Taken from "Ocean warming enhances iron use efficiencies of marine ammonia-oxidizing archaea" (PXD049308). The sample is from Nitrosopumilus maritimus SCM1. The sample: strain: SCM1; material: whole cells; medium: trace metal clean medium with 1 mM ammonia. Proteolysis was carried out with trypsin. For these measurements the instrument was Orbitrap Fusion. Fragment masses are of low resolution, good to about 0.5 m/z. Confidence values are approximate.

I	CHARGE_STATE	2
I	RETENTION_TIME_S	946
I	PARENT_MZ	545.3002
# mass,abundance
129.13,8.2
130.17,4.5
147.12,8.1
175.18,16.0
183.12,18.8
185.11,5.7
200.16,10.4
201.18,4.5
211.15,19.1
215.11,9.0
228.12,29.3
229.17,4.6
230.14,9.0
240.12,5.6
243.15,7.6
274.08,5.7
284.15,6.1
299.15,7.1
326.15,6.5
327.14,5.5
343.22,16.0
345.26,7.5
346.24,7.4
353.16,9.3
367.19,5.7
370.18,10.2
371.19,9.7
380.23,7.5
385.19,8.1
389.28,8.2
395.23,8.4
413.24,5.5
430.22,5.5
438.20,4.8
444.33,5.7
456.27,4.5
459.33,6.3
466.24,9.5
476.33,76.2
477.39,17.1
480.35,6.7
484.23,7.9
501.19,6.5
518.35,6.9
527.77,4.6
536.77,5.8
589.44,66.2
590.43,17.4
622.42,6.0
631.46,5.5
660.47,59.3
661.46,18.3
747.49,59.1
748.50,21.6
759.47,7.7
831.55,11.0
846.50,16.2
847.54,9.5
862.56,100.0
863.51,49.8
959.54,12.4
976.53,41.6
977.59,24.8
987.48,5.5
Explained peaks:
- 175.18: y1
- 389.28: y3
- 476.33: y4
- 589.44: y5
- 660.47: y6
- 747.49: y7
- 862.56: y8
- 976.53: y9
- 228.12: b2
- 343.22: b3
- 430.22: b4
- 501.19: b5
- 459.33: y4-NH3
- 959.54: y9-NH3
- 211.15: b2-NH3
- 326.15: b3-NH3
- 413.24: b4-NH3
- 484.23: b5-NH3
- 200.16: a2
- 477.39: y4 M+1
- 590.43: y5 M+1
- 661.46: y6 M+1
- 748.50: y7 M+1
- 863.51: y8 M+1
- 977.59: y9 M+1
Sequence: LNDSAISTIR
Confidence in the match: 0.99
Also possible: none
Modified residues: none
Formula: C45H80N14O17
Calculated mass: 1088.5826 Da
Error: +3.0 ppm
Cleavages seen: 8 of 9
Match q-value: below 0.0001
Protein match: Uncharacterized protein (Nmar_0717, A9A4C4)
Location: 91-100
Species: Nitrosopumilus maritimus
Precursor neutral mass: 1088.586 Da